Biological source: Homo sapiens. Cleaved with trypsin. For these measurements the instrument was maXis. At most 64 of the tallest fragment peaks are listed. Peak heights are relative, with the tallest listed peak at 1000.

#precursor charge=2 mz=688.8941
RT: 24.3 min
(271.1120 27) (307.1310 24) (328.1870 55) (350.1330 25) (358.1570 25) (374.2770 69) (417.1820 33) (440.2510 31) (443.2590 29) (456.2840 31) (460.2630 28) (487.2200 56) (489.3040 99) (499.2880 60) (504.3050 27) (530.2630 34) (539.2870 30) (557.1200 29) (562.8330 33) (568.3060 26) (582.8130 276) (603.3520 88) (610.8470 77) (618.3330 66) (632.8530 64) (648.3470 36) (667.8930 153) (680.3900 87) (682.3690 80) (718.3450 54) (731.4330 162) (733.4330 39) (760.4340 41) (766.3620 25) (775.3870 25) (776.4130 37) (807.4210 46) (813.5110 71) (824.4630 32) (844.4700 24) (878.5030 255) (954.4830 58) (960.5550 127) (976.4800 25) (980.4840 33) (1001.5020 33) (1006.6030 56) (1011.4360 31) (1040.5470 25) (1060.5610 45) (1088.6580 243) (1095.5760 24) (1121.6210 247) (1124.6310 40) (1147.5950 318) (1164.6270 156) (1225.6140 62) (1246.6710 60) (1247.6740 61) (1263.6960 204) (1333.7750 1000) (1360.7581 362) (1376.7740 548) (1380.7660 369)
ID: LVDK[Carbamyl]FLEDVKK (confidence 90%)
Mods: carbamylation on K4
Formula: C63H105N15O19
Error: +1.8 ppm
Backbone bonds with an ion: 7 of 10
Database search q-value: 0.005
From protein: Alpha-1-antitrypsin (SERPINA1, P01009)
Precursor neutral mass: 1375.774 Da
Residues the ladder does not order: L6-E7, V9-K11
Labelled peaks: 328.1870 [b3], 374.2770 [y3], 489.3040 [y4], 499.2880 [b4], 582.8130 [y9++], 731.4330 [y6], 878.5030 [y7], 1147.5950 [y9-NH3], 1164.6270 [y9], 1246.6710 [y10-NH3], 1247.6740 [y10-NH3 isotope], 1263.6960 [y10], 1376.7740 [precursor]